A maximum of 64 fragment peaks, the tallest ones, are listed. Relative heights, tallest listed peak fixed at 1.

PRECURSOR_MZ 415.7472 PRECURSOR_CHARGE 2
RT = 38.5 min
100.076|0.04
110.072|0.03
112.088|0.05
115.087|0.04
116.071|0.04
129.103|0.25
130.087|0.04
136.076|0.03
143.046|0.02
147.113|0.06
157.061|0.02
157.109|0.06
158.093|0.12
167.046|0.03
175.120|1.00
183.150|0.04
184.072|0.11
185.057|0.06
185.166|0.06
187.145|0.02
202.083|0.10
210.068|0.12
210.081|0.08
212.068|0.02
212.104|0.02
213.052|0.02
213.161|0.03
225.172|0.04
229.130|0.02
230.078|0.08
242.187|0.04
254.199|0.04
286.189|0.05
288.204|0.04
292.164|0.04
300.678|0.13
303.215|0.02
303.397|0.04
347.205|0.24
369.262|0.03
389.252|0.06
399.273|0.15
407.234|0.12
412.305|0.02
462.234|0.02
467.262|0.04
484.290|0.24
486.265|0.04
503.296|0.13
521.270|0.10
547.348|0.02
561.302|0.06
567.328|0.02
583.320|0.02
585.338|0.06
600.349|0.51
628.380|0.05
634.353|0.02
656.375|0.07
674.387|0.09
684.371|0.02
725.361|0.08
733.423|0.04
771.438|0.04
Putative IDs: {"RIVDTAR": "almost certain"}
Modified residues: none
Chemical formula: C34H63N13O11
Mass error: +3.4 ppm
Cleavages seen: 6 of 6
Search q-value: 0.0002
Protein: Sphingosine-1-phosphate lyase (Sply, Q9V7Y2)
Protein positions: 411-417
Protein's organism: Drosophila melanogaster
Annotated peaks: 112.088 [immonium R-NH3], 157.109 [y1-H2O], 158.093 [y1-NH3], 175.120 [y1], 229.130 [y2-NH3], 347.205 [y3], 369.262 [b3], 407.234 [p-NH3++], 462.234 [y4], 467.262 [b4-NH3], 484.290 [b4], 561.302 [y5], 567.328 [b5-H2O], 585.338 [b5], 628.380 [a6], 656.375 [b6], 674.387 [y6]

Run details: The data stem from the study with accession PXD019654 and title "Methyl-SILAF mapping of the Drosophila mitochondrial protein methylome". Sample species: Drosophila melanogaster. Digestion enzyme: trypsin. Peptides were fragmented with HCD.